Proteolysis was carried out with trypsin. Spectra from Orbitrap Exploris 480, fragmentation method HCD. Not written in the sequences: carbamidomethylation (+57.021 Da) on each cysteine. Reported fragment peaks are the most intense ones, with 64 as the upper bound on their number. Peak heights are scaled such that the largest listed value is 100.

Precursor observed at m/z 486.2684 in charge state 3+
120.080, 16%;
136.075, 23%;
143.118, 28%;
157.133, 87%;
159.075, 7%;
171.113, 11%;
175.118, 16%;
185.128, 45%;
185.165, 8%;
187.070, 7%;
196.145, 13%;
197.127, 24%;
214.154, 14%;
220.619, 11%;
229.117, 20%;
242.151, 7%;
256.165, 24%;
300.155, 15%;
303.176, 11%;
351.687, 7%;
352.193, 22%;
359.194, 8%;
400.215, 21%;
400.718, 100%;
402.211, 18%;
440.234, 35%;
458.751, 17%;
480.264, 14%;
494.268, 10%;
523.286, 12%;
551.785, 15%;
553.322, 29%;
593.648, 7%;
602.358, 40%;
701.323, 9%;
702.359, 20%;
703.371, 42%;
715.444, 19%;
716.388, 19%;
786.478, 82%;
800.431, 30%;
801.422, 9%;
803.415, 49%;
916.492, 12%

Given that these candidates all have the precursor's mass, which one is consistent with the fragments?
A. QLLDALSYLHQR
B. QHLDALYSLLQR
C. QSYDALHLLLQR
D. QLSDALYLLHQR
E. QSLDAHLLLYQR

QLLDALSYLHQR, labeled A. In terms of matched b and y ions, the counts are 13 for A, 2 for B, 2 for C, 6 for D and 2 for E.

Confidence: 99%
Interpreted peaks:
ion	m/z
immonium Y	136.075
y1	175.118
a2	214.154
y3^2+	220.619
b2	242.151
int LDA	300.155
y2	303.176
y6^2+	402.211
y3	440.234
y7^2+	458.751
precursor-H2O^3+	480.264
y8^2+	494.268
b5-H2O	523.286
y9^2+	551.785
y4	553.322
y5	716.388
y6	803.415
y7	916.492